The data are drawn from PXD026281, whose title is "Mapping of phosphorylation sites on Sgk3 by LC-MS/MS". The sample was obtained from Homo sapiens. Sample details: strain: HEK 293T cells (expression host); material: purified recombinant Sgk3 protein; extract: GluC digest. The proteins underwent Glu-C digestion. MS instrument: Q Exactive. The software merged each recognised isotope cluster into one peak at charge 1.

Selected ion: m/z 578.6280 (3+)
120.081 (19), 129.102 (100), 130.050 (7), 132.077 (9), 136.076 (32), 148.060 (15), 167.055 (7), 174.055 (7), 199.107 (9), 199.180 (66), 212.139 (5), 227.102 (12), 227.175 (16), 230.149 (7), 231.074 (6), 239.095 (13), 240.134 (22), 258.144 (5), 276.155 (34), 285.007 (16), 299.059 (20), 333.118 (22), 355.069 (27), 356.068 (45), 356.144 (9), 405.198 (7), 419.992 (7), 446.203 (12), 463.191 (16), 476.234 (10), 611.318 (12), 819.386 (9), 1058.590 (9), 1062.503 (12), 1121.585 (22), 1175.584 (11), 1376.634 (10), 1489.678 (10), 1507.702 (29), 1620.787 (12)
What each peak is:
| m/z | ion |
|---|---|
| 148.060 | y1 |
| 276.155 | y2 |
| 405.198 | y3 |
| 476.234 | y4 |
| 819.386 | y7 |
| 1062.503 | y9 |
| 1175.584 | y10 |
| 1507.702 | y12 |
| 1620.787 | y13 |
| 227.175 | b2 |
| 130.050 | y1-H2O |
| 258.144 | y2-H2O |
| 1376.634 | y11-NH3 |
| 1489.678 | y12-H2O |
| 199.180 | a2 |
| 446.203 | int. INW[Dioxidation] |
Peptide call: IINW[Dioxidation]LDKNQTAEKE
ID confidence: 0.90
Formula: C75H120N20O27
Monoisotopic mass: 1732.8632 Da
Mass error: -0.6 ppm
Bond coverage: 9 of 13
Source protein: Heat shock cognate 71 kDa protein (HSPA8, P11142)
Location: 577-590
Species: Homo sapiens
Precursor neutral mass: 1732.862 Da
Residues the ladder does not order: N3-W4, D6-K7, N8-T10